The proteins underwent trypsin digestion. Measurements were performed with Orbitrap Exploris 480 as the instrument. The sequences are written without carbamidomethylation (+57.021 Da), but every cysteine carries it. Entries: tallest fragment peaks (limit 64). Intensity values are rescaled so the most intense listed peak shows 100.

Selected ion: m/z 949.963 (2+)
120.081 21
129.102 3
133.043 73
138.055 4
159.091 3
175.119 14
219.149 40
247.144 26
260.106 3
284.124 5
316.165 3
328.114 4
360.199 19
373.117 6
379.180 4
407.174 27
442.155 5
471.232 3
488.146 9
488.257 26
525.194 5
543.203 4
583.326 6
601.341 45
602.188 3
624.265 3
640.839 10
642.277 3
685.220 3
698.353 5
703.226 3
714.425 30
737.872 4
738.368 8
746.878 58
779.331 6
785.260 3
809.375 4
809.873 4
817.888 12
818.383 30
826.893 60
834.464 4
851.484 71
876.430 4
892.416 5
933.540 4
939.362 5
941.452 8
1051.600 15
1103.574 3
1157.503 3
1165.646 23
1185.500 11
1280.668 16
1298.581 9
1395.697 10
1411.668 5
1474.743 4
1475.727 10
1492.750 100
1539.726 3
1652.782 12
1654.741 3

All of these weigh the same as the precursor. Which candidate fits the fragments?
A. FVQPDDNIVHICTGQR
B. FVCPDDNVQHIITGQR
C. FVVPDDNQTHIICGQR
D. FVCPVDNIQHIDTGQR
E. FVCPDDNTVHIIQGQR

Select E (FVCPDDNTVHIIQGQR).

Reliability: confident
Peak identities: 1492.750 [y13]; 133.043 [C(cam) immonium]; 851.484 [y7]; 826.893 [y14^2]; 746.878 [y13^2]; 601.341 [y5]; 219.149 [a2]; 818.383 [y14-17^2]; 714.425 [y6]; 407.174 [b3]; 488.257 [y4]; 247.144 [b2]; 1165.646 [y10]; 120.081 [F immonium]; 360.199 [y3]; 1280.668 [y11]; 1051.600 [y9]; 175.119 [y1]; 1652.782 [y14]; 817.888 [y14-18^2]; 1185.500 [b10]; 640.839 [y11^2]; 1395.697 [y12]; 1475.727 [y13-17]; 488.146 [int(CPDD)]; 1298.581 [b11]; 738.368 [y13-17^2]; 941.452 [p-17^2]; 373.117 [int(CPD)]; 583.326 [y10^2]; 698.353 [y12^2]; 442.155 [int(PDDN)]; 1411.668 [b12]; 876.430 [y15^2]; 1474.743 [y13-18]; 379.180 [a3]; 543.203 [int(PDDNT)]; 737.872 [y13-18^2]; 328.114 [int(PDD)]; 834.464 [y7-17]; 471.232 [y4-17]; 642.277 [int(PDDNTV)]; 1539.726 [b13]; 1157.503 [a10]; 260.106 [int(VC)]